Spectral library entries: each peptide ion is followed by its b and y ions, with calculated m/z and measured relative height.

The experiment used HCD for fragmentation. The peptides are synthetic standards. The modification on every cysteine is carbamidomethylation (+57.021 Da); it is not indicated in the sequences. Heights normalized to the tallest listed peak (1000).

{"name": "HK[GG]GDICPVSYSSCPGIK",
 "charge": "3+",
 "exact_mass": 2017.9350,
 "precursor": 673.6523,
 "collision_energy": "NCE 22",
 "ions": [[147.113,60,"y1"],[333.172,20,"b5^2+"],[380.204,20,"b2"],[413.187,250,"b6^2+"],[414.271,80,"y4"],[456.218,30,"y8^2+"],[461.714,290,"b7^2+"],[499.734,30,"y9^2+"],[511.248,490,"b8^2+"],[552.253,20,"b4"],[554.764,270,"b9^2+"],[574.302,50,"y5"],[597.795,460,"y11^2+"],[636.296,100,"b10^2+"],[661.334,150,"y6"],[665.337,140,"b5"],[677.810,60,"y12^2+"],[679.812,60,"b11^2+"],[723.328,20,"b12^2+"],[734.352,50,"y13^2+"],[748.366,350,"y7"],[825.367,570,"b6"],[911.429,330,"y8"],[936.922,20,"b16^2+"],[998.461,1000,"y9"],[1021.488,80,"b8"],[1097.530,50,"y10"],[1194.582,230,"y11"]]}

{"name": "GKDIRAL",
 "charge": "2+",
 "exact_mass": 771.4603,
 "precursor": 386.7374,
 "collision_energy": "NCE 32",
 "ions": [[186.124,180,"b2"],[301.151,130,"b3"],[358.227,30,"y6^2+"],[359.240,240,"y3"],[472.324,410,"y4"],[570.336,30,"b5"],[587.351,1000,"y5"]]}

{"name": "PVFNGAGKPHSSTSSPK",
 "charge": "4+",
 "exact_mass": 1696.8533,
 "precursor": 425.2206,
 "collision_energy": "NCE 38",
 "ions": [[147.113,300,"y1"],[197.128,660,"b2"],[244.166,1000,"y2"],[331.198,180,"y3"],[344.197,320,"b3"],[415.704,190,"y8^2+"],[418.230,110,"y4"],[452.229,20,"y14^3+"],[458.240,150,"b4"],[464.230,230,"y9^2+"],[515.261,130,"b5"],[519.277,160,"y5"],[556.788,30,"y11^2+"],[606.309,190,"y6"],[620.818,30,"y13^2+"],[693.341,360,"y7"],[830.400,140,"y8"],[927.453,460,"y9"]]}

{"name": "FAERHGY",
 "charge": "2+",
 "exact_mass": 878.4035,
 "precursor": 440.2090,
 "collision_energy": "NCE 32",
 "ions": [[182.081,200,"y1"],[219.113,140,"b2"],[239.103,150,"y2"],[321.161,140,"b5^2+"],[349.672,100,"b6^2+"],[366.675,230,"y6^2+"],[376.162,140,"y3"],[504.257,170,"b4"],[532.263,150,"y4"],[641.315,120,"b5"],[661.305,670,"y5"],[732.342,1000,"y6"]]}

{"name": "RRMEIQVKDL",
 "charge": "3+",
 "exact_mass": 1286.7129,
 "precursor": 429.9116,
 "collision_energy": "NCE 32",
 "ions": [[132.102,350,"y1"],[157.108,10,"b2^2+"],[247.129,190,"y2"],[287.150,180,"b4^2+"],[313.210,10,"b2"],[343.692,90,"b5^2+"],[375.224,50,"y3"],[407.721,1000,"b6^2+"],[444.250,60,"b3"],[457.255,240,"b7^2+"],[474.292,20,"y4"],[521.303,620,"b8^2+"],[573.293,40,"b4"],[578.816,290,"b9^2+"],[602.351,30,"y5"],[686.377,30,"b5"],[814.435,100,"b6"],[913.504,30,"b7"]]}

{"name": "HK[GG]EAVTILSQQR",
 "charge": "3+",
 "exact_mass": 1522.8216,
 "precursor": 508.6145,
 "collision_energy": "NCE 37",
 "ions": [[175.119,270,"y1"],[303.178,60,"y2"],[380.204,130,"b2"],[390.704,70,"b6^2+"],[431.236,130,"y3"],[518.268,1000,"y4"],[580.284,150,"b4"],[631.352,880,"y5"],[679.352,150,"b5"],[744.436,210,"y6"],[780.400,170,"b6"],[845.484,150,"y7"],[893.484,60,"b7"]]}

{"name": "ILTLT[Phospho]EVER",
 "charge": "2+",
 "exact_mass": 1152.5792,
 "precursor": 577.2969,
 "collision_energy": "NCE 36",
 "ions": [[175.119,740,"y1"],[227.175,1000,"b2"],[304.162,290,"y2"],[328.223,260,"b3"],[403.230,590,"y3"],[413.689,30,"y6^2+"],[532.273,570,"y4"],[713.287,80,"y5"],[826.371,40,"y6"],[927.418,320,"y7"],[1040.502,120,"y8"]]}

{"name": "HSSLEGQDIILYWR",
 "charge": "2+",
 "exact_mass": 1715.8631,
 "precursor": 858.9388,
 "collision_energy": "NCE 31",
 "ions": [[175.119,210,"y1"],[225.098,1000,"b2"],[312.130,130,"b3"],[361.198,170,"y2"],[425.214,100,"b4"],[524.262,210,"y3"],[554.257,170,"b5"],[611.278,40,"b6"],[637.346,210,"y4"],[739.337,40,"b7"],[750.430,180,"y5"],[854.364,120,"b8"],[863.514,320,"y6"],[967.448,80,"b9"],[978.541,190,"y7"],[1080.532,50,"b10"],[1106.599,100,"y8"],[1163.621,550,"y9"],[1193.616,50,"b11"],[1292.663,350,"y10"],[1356.679,30,"b12"],[1405.747,210,"y11"],[1492.779,640,"y12"],[1579.812,450,"y13"]]}

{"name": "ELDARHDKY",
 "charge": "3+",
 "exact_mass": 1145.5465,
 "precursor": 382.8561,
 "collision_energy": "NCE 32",
 "ions": [[182.081,510,"y1"],[243.134,20,"b2"],[281.635,50,"y4^2+"],[293.153,150,"b5^2+"],[310.176,370,"y2"],[359.685,60,"y5^2+"],[395.204,640,"y6^2+"],[425.203,130,"y3"],[452.717,1000,"y7^2+"],[483.244,330,"b8^2+"],[509.259,100,"y8^2+"],[562.262,140,"y4"],[718.363,60,"y5"],[789.400,50,"y6"],[837.385,70,"b7"],[904.427,80,"y7"]]}

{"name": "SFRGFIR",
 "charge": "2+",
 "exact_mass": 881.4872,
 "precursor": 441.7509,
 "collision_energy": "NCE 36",
 "ions": [[175.119,920,"y1"],[235.108,140,"b2"],[288.203,90,"y2"],[324.701,90,"y5^2+"],[391.209,150,"b3"],[398.235,60,"y6^2+"],[435.271,110,"y3"],[448.230,100,"b4"],[492.293,1000,"y4"],[595.299,630,"b5"],[708.383,150,"b6"]]}

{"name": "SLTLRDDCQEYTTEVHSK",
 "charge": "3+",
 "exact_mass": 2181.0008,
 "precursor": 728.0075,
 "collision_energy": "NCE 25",
 "ions": [[147.113,40,"y1"],[201.123,320,"b2"],[234.145,150,"y2"],[302.171,110,"b3"],[371.204,250,"y3"],[401.209,110,"y7^2+"],[470.272,160,"y4"],[481.224,50,"b8^2+"],[482.740,220,"y8^2+"],[545.253,170,"b9^2+"],[599.315,190,"y5"],[609.775,500,"b10^2+"],[611.291,50,"y10^2+"],[691.306,200,"y11^2+"],[700.362,470,"y6"],[741.830,140,"b12^2+"],[801.410,1000,"y7"],[884.384,40,"y14^2+"],[940.926,130,"y15^2+"],[961.441,270,"b8"],[964.473,640,"y8"],[974.939,60,"b16^2+"],[991.450,810,"y16^2+"],[1018.455,130,"b17^2+"],[1089.499,200,"b9"],[1093.516,290,"y9"],[1218.542,470,"b10"],[1381.605,50,"y11"]]}

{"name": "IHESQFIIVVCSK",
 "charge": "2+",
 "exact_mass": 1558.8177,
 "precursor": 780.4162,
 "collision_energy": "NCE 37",
 "ions": [[147.113,410,"y1"],[234.145,220,"y2"],[251.150,1000,"b2"],[380.193,420,"b3"],[394.175,660,"y3"],[428.222,40,"b7^2+"],[467.225,60,"b4"],[493.244,460,"y4"],[592.312,220,"y5"],[595.283,120,"b5"],[705.396,150,"y6"],[742.352,390,"b6"],[855.436,350,"b7"],[968.520,210,"b8"],[1180.639,60,"y10"],[1309.682,130,"y11"]]}

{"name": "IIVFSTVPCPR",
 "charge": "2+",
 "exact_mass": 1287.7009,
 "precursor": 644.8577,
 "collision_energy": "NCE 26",
 "ions": [[227.175,940,"b2"],[272.172,40,"y2"],[326.244,370,"b3"],[432.202,20,"y3"],[473.312,80,"b4"],[482.239,20,"y8^2+"],[529.255,1000,"y4"],[531.774,20,"y9^2+"],[560.344,20,"b5"],[628.324,220,"y5"],[729.371,330,"y6"],[816.403,720,"y7"],[963.472,880,"y8"],[1062.540,730,"y9"],[1175.624,20,"y10"]]}

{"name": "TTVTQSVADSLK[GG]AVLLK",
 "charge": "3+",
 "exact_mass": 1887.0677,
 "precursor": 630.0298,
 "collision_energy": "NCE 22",
 "ions": [[147.113,30,"y1"],[203.103,300,"b2"],[260.197,30,"y2"],[302.171,40,"b3"],[373.281,40,"y3"],[393.266,10,"y6^2+"],[403.219,30,"b4"],[472.349,20,"y4"],[493.324,40,"y8^2+"],[531.277,20,"b5"],[543.386,30,"y5"],[550.837,30,"y9^2+"],[586.356,60,"y10^2+"],[635.890,30,"y11^2+"],[673.352,10,"b12^2+"],[679.406,100,"y12^2+"],[743.435,130,"y13^2+"],[785.524,40,"y6"],[793.959,650,"y14^2+"],[814.946,10,"b15^2+"],[843.493,1000,"y15^2+"],[894.017,60,"y16^2+"],[903.442,10,"b9"],[985.640,20,"y8"],[1100.667,20,"y9"],[1171.704,30,"y10"]]}